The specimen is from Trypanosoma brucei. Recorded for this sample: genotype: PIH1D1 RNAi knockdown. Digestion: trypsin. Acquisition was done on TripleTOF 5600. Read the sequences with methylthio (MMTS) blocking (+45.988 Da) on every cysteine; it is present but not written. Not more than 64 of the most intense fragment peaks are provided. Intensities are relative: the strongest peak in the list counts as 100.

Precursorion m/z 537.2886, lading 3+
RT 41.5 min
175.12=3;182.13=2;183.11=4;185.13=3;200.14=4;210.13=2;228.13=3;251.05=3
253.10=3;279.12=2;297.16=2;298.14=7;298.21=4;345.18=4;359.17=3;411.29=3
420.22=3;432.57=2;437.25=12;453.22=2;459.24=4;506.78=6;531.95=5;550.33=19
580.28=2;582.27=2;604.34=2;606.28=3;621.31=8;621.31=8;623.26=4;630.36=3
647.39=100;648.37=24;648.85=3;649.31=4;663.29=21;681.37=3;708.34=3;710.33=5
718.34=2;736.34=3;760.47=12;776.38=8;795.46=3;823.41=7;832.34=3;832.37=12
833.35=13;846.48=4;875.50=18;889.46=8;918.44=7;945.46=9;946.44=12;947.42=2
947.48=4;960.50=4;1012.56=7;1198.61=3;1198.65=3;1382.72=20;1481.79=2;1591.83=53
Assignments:
- 175.12: y1
- 200.14: a2
- 210.13: b2-18
- 228.13: b2
- 297.16: b3-18
- 298.14: b3-17
- 359.17: b6-18(2+)
- 420.22: y3-17
- 432.57: y10(3+)
- 437.25: y3
- 506.78: y8(2+)
- 550.33: y4
- 580.28: b5-18
- 630.36: y5-17
- 647.39: y5
- 649.31: int PWHDI
- 760.47: y6
- 832.37: b7-18
- 833.35: b7-17
- 875.50: y7
- 945.46: b8-18
- 946.44: b8-17
- 1012.56: y8
- 1198.65: y9
- 1382.72: y11
- 1481.79: y12
ID: QVSPWHDIPLYVR
Estimated probability: 99%
Modifications: none
Chemical formula: C76H112N20O19
Cleavages seen: 11 of 12
Residues the ladder does not order: Y11-V12